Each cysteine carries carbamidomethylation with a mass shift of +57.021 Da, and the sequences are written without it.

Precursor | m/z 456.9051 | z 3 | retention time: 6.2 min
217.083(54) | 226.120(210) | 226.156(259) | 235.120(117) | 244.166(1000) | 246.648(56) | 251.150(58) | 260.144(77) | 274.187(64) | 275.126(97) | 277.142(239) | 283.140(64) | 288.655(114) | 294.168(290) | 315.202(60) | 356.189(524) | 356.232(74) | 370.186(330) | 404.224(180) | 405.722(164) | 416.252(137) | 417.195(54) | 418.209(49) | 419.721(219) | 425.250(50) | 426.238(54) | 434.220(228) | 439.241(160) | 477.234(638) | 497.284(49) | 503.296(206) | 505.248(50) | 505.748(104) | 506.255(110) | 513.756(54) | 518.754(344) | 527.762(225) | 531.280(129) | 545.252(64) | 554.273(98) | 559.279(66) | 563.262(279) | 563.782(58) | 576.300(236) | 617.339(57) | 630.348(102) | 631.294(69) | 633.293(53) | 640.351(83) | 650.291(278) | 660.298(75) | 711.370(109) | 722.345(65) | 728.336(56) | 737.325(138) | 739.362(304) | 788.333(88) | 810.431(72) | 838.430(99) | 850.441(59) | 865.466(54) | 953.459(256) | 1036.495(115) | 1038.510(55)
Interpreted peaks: 244.166: y2 +PK | 315.202: y3 +A | 416.252: y4 +T | 531.280: y5 +D | 630.348: y6 +V | 850.441: y8 +GY | 294.168: b2 +HR | 260.144: b4 2+ +PQ | 576.300: b5 +G | 288.655: b5 2+ | 739.362: b6 +Y | 370.186: b6 2+ | 838.430: b7 +V | 419.721: b7 2+ | 953.459: b8 +D | 477.234: b8 2+ | 527.762: b9 2+ +T | 226.156: y2-H2O | 277.142: b2-NH3 | 559.279: b5-NH3 | 722.345: b6-NH3 | 1036.495: b9-H2O | 518.754: b9-H2O 2+ | 554.273: b10-H2O 2+ | 711.370: a6 | 217.083: int(DT) | 226.120: int(PQ) | 283.140: int(PQG) | 439.241: int(RPQG) | 660.298: int(PQGYVD)
Proposed peptide: HRPQGYVDTAPK
How sure: near certain
Next best: none found
Modifications: none; Chemical formula: C60H93N19O18; Calculated monoisotopic mass: 1367.6946 Da; Precursor mass error: -0.8 ppm; Organism: Galleria mellonella; Observed mass: 1367.693 Da; Termini: one end was not made by the enzyme; Order not shown by the fragments: H1-R2, P3-Q4, P11-K12

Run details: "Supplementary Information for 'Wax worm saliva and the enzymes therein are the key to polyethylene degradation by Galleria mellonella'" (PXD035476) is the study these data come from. Derived from Galleria mellonella. Experimental condition: material: saliva; time: larva; medium: beeswax. The digest was prepared with trypsin. Instrument: Q Exactive HF.